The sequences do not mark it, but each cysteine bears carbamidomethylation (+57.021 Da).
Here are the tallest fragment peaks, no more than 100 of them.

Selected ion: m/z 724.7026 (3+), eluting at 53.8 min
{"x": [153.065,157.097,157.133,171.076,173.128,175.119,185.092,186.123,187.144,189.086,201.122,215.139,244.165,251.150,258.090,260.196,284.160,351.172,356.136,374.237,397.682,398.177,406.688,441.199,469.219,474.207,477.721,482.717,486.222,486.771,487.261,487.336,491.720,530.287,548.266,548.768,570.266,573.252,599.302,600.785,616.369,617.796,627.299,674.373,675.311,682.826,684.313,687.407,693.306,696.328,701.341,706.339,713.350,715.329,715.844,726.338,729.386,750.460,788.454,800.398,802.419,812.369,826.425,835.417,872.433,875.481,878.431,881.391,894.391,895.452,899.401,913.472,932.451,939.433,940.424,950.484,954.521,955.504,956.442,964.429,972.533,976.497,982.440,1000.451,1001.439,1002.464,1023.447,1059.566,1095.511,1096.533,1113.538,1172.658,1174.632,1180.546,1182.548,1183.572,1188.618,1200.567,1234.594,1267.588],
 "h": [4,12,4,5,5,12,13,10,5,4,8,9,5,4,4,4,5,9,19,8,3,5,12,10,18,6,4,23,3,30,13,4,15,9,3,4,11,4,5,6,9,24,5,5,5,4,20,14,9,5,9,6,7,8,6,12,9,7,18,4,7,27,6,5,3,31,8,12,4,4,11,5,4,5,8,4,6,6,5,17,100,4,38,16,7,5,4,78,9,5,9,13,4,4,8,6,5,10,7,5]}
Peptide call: SMHITGGQSTISPSTAELNLK (confidence 0.99)
Modifications: none | Theoretical neutral mass: 2171.0892 Da | Matched intensity: 65% | Bonds covered: 17 of 20 | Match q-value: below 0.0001 | Neutral mass: 2171.086 Da
Identified fragments: 157.097 -> int. SP-CO, 171.076 -> int. ST-H2O, 173.128 -> int. IS-CO, 185.092 -> int. SP, 187.144 -> int. IT-CO, 189.086 -> int. ST, 201.122 -> int. IS, 215.139 -> int. IT, 244.165 -> y4^2, 251.150 -> int. HI, 260.196 -> y2, 356.136 -> b3, 374.237 -> y3, 397.682 -> b8-H2O^2, 398.177 -> b8-NH3^2, 406.688 -> b8^2, 441.199 -> b9-H2O^2, 469.219 -> b4, 486.222 -> int. PSTAE, 486.771 -> y9^2, 491.720 -> b10-H2O^2, 530.287 -> y10^2, 548.266 -> b11-H2O^2, 570.266 -> b5, 599.302 -> int. PSTAEL, 600.785 -> b12^2, 616.369 -> y5, 627.299 -> b6, 684.313 -> b7, 687.407 -> y6, 788.454 -> y7, 812.369 -> b8, 875.481 -> y8, 881.391 -> b9-H2O, 899.401 -> b9, 954.521 -> y9-H2O, 955.504 -> y9-NH3, 972.533 -> y9, 982.440 -> b10-H2O, 1000.451 -> b10, 1059.566 -> y10, 1095.511 -> b11-H2O, 1113.538 -> b11, 1172.658 -> y11, 1182.548 -> b12-H2O, 1200.567 -> b12

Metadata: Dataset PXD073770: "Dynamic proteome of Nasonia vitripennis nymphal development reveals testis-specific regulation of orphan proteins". The analysed material came from Nasonia vitripennis. enzyme=trypsin. Run on Q Exactive HF.